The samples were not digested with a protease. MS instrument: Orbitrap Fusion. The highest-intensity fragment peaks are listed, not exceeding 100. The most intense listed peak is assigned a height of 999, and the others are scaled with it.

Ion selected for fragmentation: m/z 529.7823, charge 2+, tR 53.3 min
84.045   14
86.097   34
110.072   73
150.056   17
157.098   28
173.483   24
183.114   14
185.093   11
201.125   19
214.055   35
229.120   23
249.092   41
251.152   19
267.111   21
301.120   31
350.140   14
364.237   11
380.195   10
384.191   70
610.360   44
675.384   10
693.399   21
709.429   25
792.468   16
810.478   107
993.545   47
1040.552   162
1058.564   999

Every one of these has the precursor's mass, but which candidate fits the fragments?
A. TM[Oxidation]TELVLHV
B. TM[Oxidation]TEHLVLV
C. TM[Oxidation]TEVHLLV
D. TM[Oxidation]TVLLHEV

Choice D, TM[Oxidation]TVLLHEV.

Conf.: confident
What each peak is: parent (1058.564) | y7 (810.478) | immonium H (110.072) | y3 (384.191) | y5 (610.360) | b2 (249.092) | immonium L/I (86.097) | y6 (709.429) | y2-18 (229.120) | y7-18 (792.468) | b3 (350.140) | immonium E-18 (84.045) | b2-64 (185.093) | internal LLH (364.237) | internal LHE (380.195) | b6 (675.384)